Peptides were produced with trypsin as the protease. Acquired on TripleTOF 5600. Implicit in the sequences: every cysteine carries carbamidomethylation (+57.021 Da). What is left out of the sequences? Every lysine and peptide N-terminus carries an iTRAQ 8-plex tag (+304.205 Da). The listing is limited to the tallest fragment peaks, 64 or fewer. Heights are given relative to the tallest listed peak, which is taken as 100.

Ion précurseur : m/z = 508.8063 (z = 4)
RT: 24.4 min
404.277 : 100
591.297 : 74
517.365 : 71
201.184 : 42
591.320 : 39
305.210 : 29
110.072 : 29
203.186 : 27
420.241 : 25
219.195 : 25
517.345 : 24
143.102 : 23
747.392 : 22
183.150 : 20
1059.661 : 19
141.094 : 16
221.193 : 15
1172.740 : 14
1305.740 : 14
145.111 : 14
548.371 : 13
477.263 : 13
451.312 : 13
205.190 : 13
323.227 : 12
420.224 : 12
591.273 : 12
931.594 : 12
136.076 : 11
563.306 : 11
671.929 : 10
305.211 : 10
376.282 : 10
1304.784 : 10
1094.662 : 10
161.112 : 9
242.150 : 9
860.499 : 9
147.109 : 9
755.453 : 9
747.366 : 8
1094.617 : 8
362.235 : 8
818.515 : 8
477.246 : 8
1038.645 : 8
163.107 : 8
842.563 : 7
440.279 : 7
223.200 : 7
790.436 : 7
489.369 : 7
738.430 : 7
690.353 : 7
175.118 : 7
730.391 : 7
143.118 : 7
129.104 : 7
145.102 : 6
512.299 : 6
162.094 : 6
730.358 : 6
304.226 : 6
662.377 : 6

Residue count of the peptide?
13 residues.

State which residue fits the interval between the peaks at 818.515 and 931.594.
Difference 113.079, in line with leucine or isoleucine (L/I) (residue mass 113.084).

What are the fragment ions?
451.312 y1; 548.371 y2; 818.515 y4; 931.594 y5; 1059.661 y6; 1172.740 y7; 671.929 y9++; 420.241 b1; 477.263 b2; 591.297 b3; 747.392 b5; 730.358 b5-NH3; 563.306 a3; 305.211 intact tag

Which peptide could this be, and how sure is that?
* DGNVGLIQLNRPK, probability 99%

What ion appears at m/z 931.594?
m/z 931.594 is labelled y5, which refers to the last 5 residues (LNRPK), charge 1+.

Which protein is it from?
Enoyl-CoA hydratase, mitochondrial (A0ABI7X9J1), residues 268 to 280.

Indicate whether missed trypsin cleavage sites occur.
None were missed.

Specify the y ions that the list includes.
y1, y2, y4, y5, y6, y7 and y9.